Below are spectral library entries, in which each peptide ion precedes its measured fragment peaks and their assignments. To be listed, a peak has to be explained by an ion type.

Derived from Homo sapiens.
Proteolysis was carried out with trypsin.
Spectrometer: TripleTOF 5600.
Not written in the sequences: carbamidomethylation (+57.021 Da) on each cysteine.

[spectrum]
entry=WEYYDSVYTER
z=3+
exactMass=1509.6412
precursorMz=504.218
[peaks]
844.317,5 = b(6)
826.305,5 = b(6)-H2O
757.286,3 = b(5)
737.332,2 = y(6)-NH3
667.344,7 = y(5)
649.331,2 = y(5)-H2O
642.250,3 = b(4)
568.274,100 = y(4)
551.254,5 = y(4)-NH3
550.256,4 = y(4)-H2O
529.197,3 = int. YYDS
479.200,2 = b(3)
405.208,32 = y(3)
327.133,2 = int. YY
316.129,16 = b(2)
304.164,5 = y(2)
299.139,4 = int. YY-CO
293.112,2 = int. EY
288.133,4 = a(2)
287.138,3 = y(2)-NH3
284.644,2 = y(4)(2+)
231.099,3 = int. TE
203.108,2 = y(3)(2+)
175.116,9 = y(1)
159.089,4 = immonium W
136.074,20 = immonium Y
ID confidence: secure, 99%

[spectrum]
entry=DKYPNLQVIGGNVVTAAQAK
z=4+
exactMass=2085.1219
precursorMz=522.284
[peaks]
1015.541,13 = y(11)
958.523,16 = y(10)
958.494,10 = b(8)
859.429,12 = b(7)
688.411,41 = y(7)
650.328,10 = b(12)(2+)
589.328,100 = y(6)
488.288,15 = y(5)
453.246,10 = int. PNLQ
407.199,23 = b(3)
366.194,9 = b(6)(2+)
342.179,11 = int. IGGN
329.177,10 = y(3)-NH3
218.150,10 = y(2)
129.102,20 = y(1)-H2O
86.098,49 = immonium L/I
ID confidence: secure, 99%